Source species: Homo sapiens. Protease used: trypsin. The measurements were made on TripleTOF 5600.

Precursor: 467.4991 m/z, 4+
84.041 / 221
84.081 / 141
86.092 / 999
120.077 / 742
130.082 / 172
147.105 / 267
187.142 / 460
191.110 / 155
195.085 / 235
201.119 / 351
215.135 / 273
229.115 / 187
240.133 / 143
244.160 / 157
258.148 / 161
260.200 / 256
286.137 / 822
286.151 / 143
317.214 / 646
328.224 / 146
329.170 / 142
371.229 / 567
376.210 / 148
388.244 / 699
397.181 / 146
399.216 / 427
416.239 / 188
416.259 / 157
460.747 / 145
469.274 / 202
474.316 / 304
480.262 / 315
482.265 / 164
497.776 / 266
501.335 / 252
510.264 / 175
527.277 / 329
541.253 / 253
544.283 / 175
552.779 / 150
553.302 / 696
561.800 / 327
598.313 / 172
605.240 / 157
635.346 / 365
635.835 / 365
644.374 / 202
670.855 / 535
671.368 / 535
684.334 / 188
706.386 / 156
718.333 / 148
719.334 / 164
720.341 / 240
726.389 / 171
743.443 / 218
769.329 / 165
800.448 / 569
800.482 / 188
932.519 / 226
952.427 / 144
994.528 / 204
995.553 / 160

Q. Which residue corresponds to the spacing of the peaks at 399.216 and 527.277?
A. The interval measures 128.061 and matches glutamine (Q), residue mass 128.059.

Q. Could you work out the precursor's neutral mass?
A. 1865.967 Da [(m/z − 1.00728) × 4].

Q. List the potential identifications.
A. IGDLQAFQGHGAGNLAGLK
Match probability: 99%

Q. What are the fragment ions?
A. imm K-NH3 at 84.081, imm F at 120.077, a3+ at 258.148, y2+ at 260.200, b3+ at 286.137, y3+ at 317.214, y4-NH3+ at 371.229, b4+ at 399.216, y10-NH3++ at 460.747, y11++ at 497.776, y5+ at 501.335, b5-NH3+ at 510.264, b5+ at 527.277, y12++ at 561.800, b6+ at 598.313, y13++ at 635.346, y14++ at 670.855, y8+ at 743.443, y9+ at 800.448, y11+ at 994.528

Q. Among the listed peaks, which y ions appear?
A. y2, y3, y5, y8, y9, y11, y12, y13 and y14.

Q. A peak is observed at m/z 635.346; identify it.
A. m/z 635.346, ion y13++, the last 13 residues (FQGHGAGNLAGLK), charge 2+.

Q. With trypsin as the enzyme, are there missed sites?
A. There are none.

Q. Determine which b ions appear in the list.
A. b3, b4, b5 and b6.